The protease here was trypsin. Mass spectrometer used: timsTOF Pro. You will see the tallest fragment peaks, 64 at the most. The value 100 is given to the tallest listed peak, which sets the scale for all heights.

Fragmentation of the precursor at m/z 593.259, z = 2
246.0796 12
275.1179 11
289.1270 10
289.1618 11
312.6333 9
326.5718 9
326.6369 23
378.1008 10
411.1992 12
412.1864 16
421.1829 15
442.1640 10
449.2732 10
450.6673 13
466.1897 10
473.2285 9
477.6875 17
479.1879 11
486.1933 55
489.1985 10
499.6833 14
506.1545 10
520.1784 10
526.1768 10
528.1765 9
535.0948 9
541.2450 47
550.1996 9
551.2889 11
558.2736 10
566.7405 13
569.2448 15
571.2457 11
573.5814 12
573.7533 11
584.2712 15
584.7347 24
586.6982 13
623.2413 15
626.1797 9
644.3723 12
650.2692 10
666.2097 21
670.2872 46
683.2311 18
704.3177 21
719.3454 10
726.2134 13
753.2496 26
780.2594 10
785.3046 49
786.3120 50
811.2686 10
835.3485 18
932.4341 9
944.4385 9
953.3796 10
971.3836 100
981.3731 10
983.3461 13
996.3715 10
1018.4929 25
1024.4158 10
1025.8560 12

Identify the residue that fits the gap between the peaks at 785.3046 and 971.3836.
Observed 186.0790, residue mass 186.0793, matched to tryptophan (W).

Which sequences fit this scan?
TIWDEHDNR
P(correct): 99%

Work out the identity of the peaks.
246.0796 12 n/a
275.1179 11 n/a
289.1270 10 n/a
289.1618 11 y2
312.6333 9 n/a
326.5718 9 n/a
326.6369 23 y5-H2O^2
378.1008 10 n/a
411.1992 12 n/a
412.1864 16 n/a
421.1829 15 n/a
442.1640 10 n/a
449.2732 10 n/a
450.6673 13 n/a
466.1897 10 n/a
473.2285 9 n/a
477.6875 17 y7-NH3^2
479.1879 11 n/a
486.1933 55 y7^2
489.1985 10 n/a
499.6833 14 n/a
506.1545 10 n/a
520.1784 10 n/a
526.1768 10 n/a
528.1765 9 n/a
535.0948 9 n/a
541.2450 47 y4
550.1996 9 n/a
551.2889 11 n/a
558.2736 10 n/a
566.7405 13 n/a
569.2448 15 n/a
571.2457 11 n/a
573.5814 12 n/a
573.7533 11 n/a
584.2712 15 prec-H2O^2
584.7347 24 n/a
586.6982 13 n/a
623.2413 15 n/a
626.1797 9 n/a
644.3723 12 n/a
650.2692 10 n/a
666.2097 21 n/a
670.2872 46 y5
683.2311 18 n/a
704.3177 21 n/a
719.3454 10 n/a
726.2134 13 n/a
753.2496 26 n/a
780.2594 10 n/a
785.3046 49 y6
786.3120 50 y6 iso1
811.2686 10 n/a
835.3485 18 n/a
932.4341 9 n/a
944.4385 9 n/a
953.3796 10 y7-H2O
971.3836 100 y7
981.3731 10 n/a
983.3461 13 n/a
996.3715 10 n/a
1018.4929 25 n/a
1024.4158 10 n/a
1025.8560 12 n/a

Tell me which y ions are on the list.
y2, y4, y5, y6 and y7.